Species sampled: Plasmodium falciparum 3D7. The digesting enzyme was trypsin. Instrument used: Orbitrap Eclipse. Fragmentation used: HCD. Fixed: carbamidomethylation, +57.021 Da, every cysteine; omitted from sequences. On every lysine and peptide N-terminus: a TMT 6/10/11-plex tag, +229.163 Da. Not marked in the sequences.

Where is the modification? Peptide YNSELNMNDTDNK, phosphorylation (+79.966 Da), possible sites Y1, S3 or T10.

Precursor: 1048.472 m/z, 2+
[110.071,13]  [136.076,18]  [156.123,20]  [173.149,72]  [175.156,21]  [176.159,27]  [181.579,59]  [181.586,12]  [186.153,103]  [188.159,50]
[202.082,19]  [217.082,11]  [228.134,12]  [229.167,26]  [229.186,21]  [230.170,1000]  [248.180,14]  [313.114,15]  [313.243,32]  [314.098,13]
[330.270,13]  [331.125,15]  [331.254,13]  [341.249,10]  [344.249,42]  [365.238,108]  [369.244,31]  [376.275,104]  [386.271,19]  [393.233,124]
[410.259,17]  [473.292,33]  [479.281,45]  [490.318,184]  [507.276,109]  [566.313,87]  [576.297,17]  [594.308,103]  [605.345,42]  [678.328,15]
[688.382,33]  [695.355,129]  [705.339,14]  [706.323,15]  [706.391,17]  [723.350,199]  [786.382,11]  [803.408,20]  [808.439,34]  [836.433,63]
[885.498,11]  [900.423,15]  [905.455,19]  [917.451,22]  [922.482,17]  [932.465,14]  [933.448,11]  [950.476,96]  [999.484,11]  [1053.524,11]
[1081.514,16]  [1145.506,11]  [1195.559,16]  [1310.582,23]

The site is T10, and the peptide is written YNSELNMNDT[Phospho]DNK. Checked against b3+ at 594.308, b4+ at 723.350 and b6+ at 950.476: T10 fits, no fit for S3. The ion evidence from b1+ at 393.233, b2+ at 507.276 and b4+ at 723.350 matches a modified T10 and not a modification on Y1.

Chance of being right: 99%
Ion assignments: y1+ 376.275, y2+ 490.318, y3+ 605.345, b1+ 393.233, b2+ 507.276, b3+ 594.308, b4+ 723.350, b5+ 836.433, b6+ 950.476, b7+ 1081.514, b8+ 1195.559, b9+ 1310.582, y2-NH3+ 473.292, y4-H3PO4+ 688.382, y5-H3PO4+ 803.408, y6-H3PO4+ 917.451, b3-H2O+ 576.297, b4-H2O+ 705.339, b4-NH3+ 706.323, b6-H2O+ 932.465, b6-NH3+ 933.448, a1+ 365.238, a2+ 479.281, a3+ 566.313, a4+ 695.355, a5+ 808.439, a6+ 922.482, a7+ 1053.524, precursor-H3PO4++ 999.484, NS internal 202.082, SE internal 217.082, LN internal 228.134, NSE-H2O internal 313.114, NSE internal 331.125, imm(Y) 136.076, tag ion 230.170